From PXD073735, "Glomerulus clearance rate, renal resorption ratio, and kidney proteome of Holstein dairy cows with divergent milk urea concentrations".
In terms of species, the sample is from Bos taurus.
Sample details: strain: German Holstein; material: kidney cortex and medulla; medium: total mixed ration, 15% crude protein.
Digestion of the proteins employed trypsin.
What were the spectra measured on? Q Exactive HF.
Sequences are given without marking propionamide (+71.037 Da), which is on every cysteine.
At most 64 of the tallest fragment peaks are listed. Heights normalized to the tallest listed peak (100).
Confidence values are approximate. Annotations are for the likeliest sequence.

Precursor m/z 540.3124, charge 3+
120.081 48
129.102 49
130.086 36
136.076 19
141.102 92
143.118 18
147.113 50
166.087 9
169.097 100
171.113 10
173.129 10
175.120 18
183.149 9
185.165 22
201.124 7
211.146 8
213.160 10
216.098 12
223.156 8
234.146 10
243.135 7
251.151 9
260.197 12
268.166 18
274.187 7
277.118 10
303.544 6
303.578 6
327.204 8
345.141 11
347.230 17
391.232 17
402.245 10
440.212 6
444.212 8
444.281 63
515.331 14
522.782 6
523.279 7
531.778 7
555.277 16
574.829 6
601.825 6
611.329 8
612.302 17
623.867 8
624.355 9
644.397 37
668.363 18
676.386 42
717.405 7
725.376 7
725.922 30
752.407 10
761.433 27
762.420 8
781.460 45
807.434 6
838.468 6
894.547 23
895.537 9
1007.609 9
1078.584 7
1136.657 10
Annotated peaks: y1-H2O = 129.102; y1-NH3 = 130.086; a2 = 141.102; internal-AV-CO = 143.118; y1 = 147.113; b2 = 169.097; internal-AV = 171.113; internal-SL-CO = 173.129; internal-LP-CO = 183.149; internal-SL = 201.124; internal-LP = 211.146; internal-SQ = 216.098; internal-LH-CO = 223.156; internal-EL = 243.135; internal-LH = 251.151; y2 = 260.197; b3 = 268.166; internal-SQE = 345.141; y3 = 347.230; y7++ = 391.232; internal-VSQE = 444.212; y4 = 444.281; b10-H2O++ = 522.782; b10-NH3++ = 523.279; b10++ = 531.778; b6 = 612.302; y11-H2O++ = 623.867; y11-NH3++ = 624.355; y6 = 644.397; y12++ = 676.386; y13-NH3++ = 717.405; b7 = 725.376; y13++ = 725.922; y14++ = 761.433; y7 = 781.460; b8 = 838.468; y8 = 894.547; y9 = 1007.609; y10 = 1136.657
Peptide candidates: {"PAVSQELLHSLPSLK": "99%"}
PTMs: none
Elemental formula: C73H123N19O22
Monoisotopic mass: 1617.9090 Da
Bond coverage: 13 of 14
Organism: Bos taurus
Stretches of unproven order: S4-Q5